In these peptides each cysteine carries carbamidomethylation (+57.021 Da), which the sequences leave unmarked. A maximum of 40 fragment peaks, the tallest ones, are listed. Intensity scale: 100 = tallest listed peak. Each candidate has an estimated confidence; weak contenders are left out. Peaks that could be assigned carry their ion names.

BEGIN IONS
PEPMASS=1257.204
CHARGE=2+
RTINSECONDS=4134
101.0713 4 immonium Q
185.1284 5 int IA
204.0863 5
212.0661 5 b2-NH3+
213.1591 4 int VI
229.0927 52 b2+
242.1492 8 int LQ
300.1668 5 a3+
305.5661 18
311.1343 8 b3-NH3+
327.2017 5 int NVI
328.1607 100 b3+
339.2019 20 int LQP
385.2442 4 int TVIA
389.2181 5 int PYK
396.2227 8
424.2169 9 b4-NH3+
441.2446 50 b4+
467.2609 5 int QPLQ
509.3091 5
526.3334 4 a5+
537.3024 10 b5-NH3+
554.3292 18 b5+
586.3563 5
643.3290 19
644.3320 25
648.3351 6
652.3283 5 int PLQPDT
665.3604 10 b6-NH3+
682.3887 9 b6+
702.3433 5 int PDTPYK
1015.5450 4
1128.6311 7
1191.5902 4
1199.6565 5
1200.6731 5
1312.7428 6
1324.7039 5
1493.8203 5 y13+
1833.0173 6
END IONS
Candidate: NNVILQPLQPDTPYKITVIAIY, 90%
Calculated mass: 2512.3941 Da
Cleavages seen: 6 of 21
Protein match: Collagen alpha-1(XII) chain (Col12a1, Q60847)
Residues: 2080-2101
Protein's organism: Mus musculus
Specificity: one end was not made by the enzyme
Order not fixed by the main ion series: P7-Q9, P10-Y22

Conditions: The sample is from Mus musculus. Bone/cartilage: DTT/IAA, 4 M GuHCl, trypsin; plasma and cryomilled skin: urea/SDS extraction, methanol/chloroform precipitation, trypsin; C18 SPE. Nano-LC (50 cm EASY-Spray, 60 min gradient) on Orbitrap Fusion Lumos or Q Exactive HF. Recorded for this sample: treatment: pulsed SILAC heavy lysine diet. Protease used: trypsin. Fragmentation was done with HCD.